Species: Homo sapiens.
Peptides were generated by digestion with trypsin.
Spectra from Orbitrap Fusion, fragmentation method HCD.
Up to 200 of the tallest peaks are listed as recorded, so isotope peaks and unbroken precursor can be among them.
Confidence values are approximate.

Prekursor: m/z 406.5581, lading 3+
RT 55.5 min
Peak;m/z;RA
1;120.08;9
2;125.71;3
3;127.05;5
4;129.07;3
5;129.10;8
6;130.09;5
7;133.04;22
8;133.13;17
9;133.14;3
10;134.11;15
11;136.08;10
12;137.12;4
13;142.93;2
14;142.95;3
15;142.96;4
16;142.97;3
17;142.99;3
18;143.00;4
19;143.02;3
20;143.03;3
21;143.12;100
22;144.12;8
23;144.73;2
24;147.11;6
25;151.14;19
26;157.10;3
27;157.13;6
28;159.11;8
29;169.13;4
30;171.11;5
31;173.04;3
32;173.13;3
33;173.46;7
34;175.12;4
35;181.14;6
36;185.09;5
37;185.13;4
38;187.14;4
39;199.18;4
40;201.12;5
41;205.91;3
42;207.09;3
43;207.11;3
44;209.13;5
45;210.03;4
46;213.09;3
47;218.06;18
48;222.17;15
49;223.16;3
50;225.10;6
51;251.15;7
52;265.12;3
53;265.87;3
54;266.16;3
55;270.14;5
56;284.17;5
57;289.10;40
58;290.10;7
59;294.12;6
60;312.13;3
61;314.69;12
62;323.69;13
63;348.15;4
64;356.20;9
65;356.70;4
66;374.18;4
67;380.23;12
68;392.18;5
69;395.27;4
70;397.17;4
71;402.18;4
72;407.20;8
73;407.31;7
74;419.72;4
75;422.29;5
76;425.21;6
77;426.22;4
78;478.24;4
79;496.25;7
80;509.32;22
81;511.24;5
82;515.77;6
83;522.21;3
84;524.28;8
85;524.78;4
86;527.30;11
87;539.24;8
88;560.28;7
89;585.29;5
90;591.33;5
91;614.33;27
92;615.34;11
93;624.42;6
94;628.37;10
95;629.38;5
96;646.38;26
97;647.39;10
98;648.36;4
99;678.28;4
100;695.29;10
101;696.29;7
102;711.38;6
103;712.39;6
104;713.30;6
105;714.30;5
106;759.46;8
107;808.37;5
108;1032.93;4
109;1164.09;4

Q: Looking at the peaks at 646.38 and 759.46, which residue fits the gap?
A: Difference 113.08, in line with leucine or isoleucine (L/I) (residue mass 113.08).

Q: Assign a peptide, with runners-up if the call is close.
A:
* GLC[+57.0215]GAIHSSIAK[+4.0251] (0.99)

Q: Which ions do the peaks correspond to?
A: 151.14 = y1, 222.17 = y2, 422.29 = y4, 509.32 = y5, 646.38 = y6, 323.69 = y6^2, 759.46 = y7, 380.23 = y7^2, 524.28 = y10^2, 171.11 = b2, 133.13 = y1-H2O, 134.11 = y1-NH3, 628.37 = y6-H2O, 314.69 = y6-H2O^2, 515.77 = y10-NH3^2, 143.12 = a2, 289.10 = internal C[+57.0215]GA, 402.18 = internal LC[+57.0215]GA, 425.21 = internal IHSS, 133.04 = immonium C(cam), 144.12 = a2+i, 290.10 = internal C[+57.0215]GA+i, 426.22 = internal IHSS+i, 524.78 = y10^2+i, 647.39 = y6+i

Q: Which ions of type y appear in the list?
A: y1, y2, y4, y5, y6, y7 and y10.